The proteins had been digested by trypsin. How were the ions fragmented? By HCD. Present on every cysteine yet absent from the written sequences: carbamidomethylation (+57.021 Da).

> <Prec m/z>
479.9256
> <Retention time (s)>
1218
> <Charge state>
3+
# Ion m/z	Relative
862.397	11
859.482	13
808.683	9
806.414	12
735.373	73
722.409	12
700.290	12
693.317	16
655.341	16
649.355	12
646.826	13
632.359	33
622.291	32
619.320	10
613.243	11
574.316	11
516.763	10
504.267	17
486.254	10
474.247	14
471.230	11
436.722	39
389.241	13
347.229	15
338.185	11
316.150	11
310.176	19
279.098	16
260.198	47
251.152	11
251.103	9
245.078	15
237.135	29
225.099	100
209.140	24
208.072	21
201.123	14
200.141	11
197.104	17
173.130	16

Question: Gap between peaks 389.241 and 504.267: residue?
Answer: Between the peaks lies a gap of 115.026, matching aspartate (D), for which the residue mass is 115.027.

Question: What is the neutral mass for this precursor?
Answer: 1436.755 Da, where the mass equals 3 times (m/z − 1.00728).

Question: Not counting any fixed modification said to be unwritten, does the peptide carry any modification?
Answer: No, nothing to report.

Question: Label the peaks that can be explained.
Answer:
  260.20 y2
  389.24 y3
  474.25 prec-NH3^3
  486.25 y4-H2O
  504.27 y4
  516.76 b9-NH3^2
  632.36 y5
  646.83 y11-NH3^2
  655.34 y11^2
  693.32 b6
  806.41 b7
  859.48 y7

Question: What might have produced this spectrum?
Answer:
* KYDATNLKDELK, 99%

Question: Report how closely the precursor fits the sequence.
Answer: The m/z should be 479.9243 in theory, so the error is +2.7 ppm.

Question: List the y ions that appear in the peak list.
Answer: y2, y3, y4, y5, y7 and y11.

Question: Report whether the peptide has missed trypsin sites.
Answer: The sequence shows 2: after K1 and K8.

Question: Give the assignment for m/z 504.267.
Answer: m/z 504.267, ion y4, the last 4 residues (DELK), charge 1+.